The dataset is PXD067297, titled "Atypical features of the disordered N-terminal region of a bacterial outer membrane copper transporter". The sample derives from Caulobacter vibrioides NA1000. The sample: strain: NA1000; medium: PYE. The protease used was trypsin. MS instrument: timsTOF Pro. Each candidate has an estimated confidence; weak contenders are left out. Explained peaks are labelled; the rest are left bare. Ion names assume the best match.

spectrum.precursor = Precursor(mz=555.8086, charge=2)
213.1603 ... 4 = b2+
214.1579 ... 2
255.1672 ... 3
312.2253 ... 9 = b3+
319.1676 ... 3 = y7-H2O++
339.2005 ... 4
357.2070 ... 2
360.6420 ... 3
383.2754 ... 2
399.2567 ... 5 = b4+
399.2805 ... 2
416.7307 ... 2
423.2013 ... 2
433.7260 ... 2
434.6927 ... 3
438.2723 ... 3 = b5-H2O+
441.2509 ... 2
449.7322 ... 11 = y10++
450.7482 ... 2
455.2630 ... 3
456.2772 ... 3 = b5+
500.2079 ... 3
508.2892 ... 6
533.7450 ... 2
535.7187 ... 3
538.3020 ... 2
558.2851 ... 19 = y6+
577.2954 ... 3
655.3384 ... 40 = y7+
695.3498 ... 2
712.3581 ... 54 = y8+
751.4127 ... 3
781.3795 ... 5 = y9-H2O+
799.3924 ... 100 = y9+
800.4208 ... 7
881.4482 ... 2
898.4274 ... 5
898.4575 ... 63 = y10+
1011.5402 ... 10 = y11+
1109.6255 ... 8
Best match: VLVSGPPGAGKE
Match confidence: 99%
Alternative assignments: none close
Modifications: none | Chemical formula: C49H83N13O16 | Monoisotopic mass: 1109.6081 Da | Intensity explained: 80% | Bond coverage: 6 of 11 | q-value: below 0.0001 | Species: Caulobacter vibrioides | Termini: one end was not made by the enzyme | Stretches of unproven order: P7-E12